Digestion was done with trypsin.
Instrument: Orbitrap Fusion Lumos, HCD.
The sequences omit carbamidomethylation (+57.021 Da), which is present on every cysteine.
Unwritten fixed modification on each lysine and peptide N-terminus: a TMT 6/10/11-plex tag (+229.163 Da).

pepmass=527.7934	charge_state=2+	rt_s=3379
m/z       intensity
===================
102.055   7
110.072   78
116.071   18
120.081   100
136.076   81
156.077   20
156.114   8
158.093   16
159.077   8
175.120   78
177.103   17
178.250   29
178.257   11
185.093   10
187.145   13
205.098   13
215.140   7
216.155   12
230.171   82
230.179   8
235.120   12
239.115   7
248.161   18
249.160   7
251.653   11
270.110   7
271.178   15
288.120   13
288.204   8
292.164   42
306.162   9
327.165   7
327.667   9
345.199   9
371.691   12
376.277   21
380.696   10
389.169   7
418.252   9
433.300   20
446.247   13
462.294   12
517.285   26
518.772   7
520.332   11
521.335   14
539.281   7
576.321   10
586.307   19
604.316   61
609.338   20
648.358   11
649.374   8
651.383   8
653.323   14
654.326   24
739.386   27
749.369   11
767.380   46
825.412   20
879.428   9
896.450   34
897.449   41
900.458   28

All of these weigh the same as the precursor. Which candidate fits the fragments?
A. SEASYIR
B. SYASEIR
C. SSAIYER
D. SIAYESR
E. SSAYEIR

A; SEASYIR. Number of matched b and y ions: 7 for A, 3 for B, 1 for C, 1 for D and 3 for E.

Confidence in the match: 0.98
Ion assignments: whole tag (230.171), immonium Y (136.076), y1 (175.120), b4 (604.316), b5 (767.380), a5 (739.386), b3 (517.285), y5 (609.338), b4-H2O (586.307), y1-NH3 (158.093), y2-NH3 (271.178), b2 (446.247), internal-EAS (288.120), b5-H2O (749.369), a4 (576.321), a2 (418.252), y2 (288.204), immonium E (102.055), internal-EAS-H2O (270.110)